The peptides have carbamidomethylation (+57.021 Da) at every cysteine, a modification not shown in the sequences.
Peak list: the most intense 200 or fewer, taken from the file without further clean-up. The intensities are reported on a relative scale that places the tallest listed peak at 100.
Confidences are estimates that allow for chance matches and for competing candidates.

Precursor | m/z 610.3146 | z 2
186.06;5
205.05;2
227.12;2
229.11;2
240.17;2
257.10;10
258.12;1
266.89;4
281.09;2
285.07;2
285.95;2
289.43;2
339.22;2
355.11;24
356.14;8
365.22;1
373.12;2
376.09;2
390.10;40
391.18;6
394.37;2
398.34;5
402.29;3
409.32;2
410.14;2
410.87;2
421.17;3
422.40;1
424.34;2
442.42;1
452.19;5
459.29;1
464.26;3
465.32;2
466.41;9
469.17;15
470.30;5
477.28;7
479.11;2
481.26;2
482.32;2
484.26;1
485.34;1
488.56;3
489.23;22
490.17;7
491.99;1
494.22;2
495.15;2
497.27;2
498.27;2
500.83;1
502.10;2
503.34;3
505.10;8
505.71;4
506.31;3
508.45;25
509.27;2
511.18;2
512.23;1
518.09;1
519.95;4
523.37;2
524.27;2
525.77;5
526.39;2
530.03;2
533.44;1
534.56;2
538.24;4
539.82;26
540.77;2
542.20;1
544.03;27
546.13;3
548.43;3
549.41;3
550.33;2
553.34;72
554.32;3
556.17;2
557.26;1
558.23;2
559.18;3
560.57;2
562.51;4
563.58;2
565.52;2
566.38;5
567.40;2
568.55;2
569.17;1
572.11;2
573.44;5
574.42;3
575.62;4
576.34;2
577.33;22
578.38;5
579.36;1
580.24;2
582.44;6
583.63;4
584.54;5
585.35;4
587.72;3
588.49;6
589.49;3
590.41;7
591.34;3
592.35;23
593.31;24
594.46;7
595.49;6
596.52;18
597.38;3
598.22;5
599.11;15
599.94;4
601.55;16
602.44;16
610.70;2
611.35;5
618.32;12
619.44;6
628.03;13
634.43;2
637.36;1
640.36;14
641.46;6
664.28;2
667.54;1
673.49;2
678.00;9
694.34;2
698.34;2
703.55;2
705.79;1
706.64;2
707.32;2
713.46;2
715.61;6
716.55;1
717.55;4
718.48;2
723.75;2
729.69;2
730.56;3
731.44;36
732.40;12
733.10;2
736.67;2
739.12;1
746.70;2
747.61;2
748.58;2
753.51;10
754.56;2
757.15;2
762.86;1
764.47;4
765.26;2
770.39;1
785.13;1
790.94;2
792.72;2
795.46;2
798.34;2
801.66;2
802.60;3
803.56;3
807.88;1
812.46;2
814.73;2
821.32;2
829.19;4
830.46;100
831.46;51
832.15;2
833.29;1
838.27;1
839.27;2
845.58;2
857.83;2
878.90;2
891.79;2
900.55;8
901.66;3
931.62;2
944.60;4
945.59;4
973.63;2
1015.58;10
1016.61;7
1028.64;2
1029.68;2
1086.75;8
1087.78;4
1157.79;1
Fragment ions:
390.10 → y4
489.23 → y5
602.44 → y6
505.10 → b4
618.32 → b5
731.44 → b6
830.46 → b7
944.60 → b8
1015.58 → b9
373.12 → y4-NH3
698.34 → y7-NH3
812.46 → b7-H2O
477.28 → a4
601.55 → parent-H2O 2+
391.18 → y4 iso1
490.17 → y5 iso1
619.44 → b5 iso1
732.40 → b6 iso1
831.46 → b7 iso1
1016.61 → b9 iso1
Putative peptide: IFDEILVNAAD (prob. 0.99)
PTMs: none
Elemental formula: C55H86N12O19
Theoretical neutral mass: 1218.6132 Da
Precursor mass error: +1.2 ppm
Bond coverage: 6 of 10
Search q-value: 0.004
Precursor neutral mass: 1218.615 Da
Specificity: one end was not made by the enzyme

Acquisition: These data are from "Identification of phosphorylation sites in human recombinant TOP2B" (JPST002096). The analysed material came from Homo sapiens. The study asks how ERK1 and ERK2 regulate TOP2B during immediate early gene transcription. Recombinant deubiquitinated human TOP2B purified from HEK293 cells was phosphorylated in vitro by ERK1 or ERK2 forms, or given kinase storage buffer only, and the TOP2B gel band was analysed to map phosphorylation sites. Conditions of this sample: strain: HEK293 (protein source); material: recombinant deubiquitinated TOP2B protein, gel band; treatment: ERK2 kinase; method: nano C18 LC-MS/MS, LTQ-Orbitrap Velos Pro, CID top-10. enzyme=trypsin. How were the ions fragmented? By CID. Fragment masses are of low resolution, good to about 0.5 m/z.